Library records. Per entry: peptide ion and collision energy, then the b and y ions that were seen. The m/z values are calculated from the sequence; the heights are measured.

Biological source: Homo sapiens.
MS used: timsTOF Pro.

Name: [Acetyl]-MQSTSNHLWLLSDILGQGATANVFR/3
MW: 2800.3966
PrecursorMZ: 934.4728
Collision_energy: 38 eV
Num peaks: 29
322.187 87 y2
421.256 40 y3
490.197 63 b4
535.299 65 y4
567.307 83 y11++
606.336 99 y5
620.793 69 b10++
677.335 26 b11++
707.383 57 y6
720.851 88 b12++
778.364 65 b13++
778.421 41 y7
828.331 45 b7
834.906 81 b14++
835.442 100 y8
837.962 27 y16++
891.448 53 b15++
919.959 49 b16++
941.415 34 b8
963.501 34 y9
987.544 29 y18++
1012.499 84 b18++
1020.522 79 y10
1127.494 72 b9
1133.606 49 y11
1240.578 69 b10
1246.690 28 y12
1353.662 33 b11
1361.717 47 y13

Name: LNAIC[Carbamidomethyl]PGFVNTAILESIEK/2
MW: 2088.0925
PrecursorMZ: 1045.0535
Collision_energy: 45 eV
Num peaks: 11
299.171 100 b3
412.255 48 b4
476.271 27 y4
572.286 40 b5
605.314 57 y5
669.339 59 b6
831.482 49 y7
902.519 34 y8
972.497 43 b9
1117.610 63 y10
1517.821 5 y14

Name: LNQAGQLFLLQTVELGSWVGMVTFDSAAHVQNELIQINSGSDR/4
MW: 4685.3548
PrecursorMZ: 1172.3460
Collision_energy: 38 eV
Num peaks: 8
377.178 67 y3
673.339 100 y12++
872.462 71 b8
876.417 57 y8
989.501 23 y9
1151.557 41 y21++
1295.122 42 y24++
1509.722 33 y28++

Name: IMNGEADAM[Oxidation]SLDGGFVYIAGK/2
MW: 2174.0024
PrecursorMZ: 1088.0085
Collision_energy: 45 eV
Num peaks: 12
275.171 82 y3
359.175 61 b3
388.255 70 y4
551.319 49 y5
650.387 71 y6
802.340 29 b8
911.499 83 y9
949.375 59 b9
1139.609 51 y11
1264.518 100 b12
1373.677 37 y13
1525.630 6 b15

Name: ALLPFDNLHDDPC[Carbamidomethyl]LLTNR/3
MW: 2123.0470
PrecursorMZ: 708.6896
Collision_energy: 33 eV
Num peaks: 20
298.213 47 b3
390.210 56 y3
437.234 44 y7++
503.294 47 y4
616.378 32 y5
620.791 51 y10++
657.361 27 b6
677.333 52 y11++
771.404 63 b7
776.408 35 y6
791.868 59 y13++
865.402 54 y14++
873.461 63 y7
884.488 100 b8
913.928 86 y15++
970.470 44 y16++
988.488 25 y8
1103.515 59 y9
1240.574 35 y10
1353.658 32 y11